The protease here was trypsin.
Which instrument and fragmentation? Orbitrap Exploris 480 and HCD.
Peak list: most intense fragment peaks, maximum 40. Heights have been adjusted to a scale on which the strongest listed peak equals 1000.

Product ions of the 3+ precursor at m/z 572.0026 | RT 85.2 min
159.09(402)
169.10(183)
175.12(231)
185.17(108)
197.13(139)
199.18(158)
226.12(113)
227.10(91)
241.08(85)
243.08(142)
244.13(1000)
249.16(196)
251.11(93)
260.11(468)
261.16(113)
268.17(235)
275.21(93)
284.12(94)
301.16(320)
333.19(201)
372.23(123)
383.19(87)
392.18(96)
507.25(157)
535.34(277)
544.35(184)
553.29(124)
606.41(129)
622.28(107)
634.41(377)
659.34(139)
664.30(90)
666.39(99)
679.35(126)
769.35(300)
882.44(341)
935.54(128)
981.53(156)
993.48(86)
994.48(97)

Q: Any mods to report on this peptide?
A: No, none.

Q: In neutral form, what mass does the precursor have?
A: 1712.986 Da, which is the difference m/z − 1.00728 multiplied by 3.

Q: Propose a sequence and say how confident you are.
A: RPLPAVVSDIIYDKK (prob. 99%)

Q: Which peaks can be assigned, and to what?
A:
175.12	b3-H2O++
268.17	int(PAV)
275.21	y2
372.23	y3-H2O
392.18	int(IYD)
535.34	b5
553.29	y4
606.41	a6
634.41	b6
666.39	y5
935.54	b9
981.53	y8
Probable co-eluting peptide: MQIFDSSWK, charge 2, m/z 571.27; its peaks: b2 260.11, y2 333.19, y4 507.25, y5 622.28, y6 769.35, y7 882.44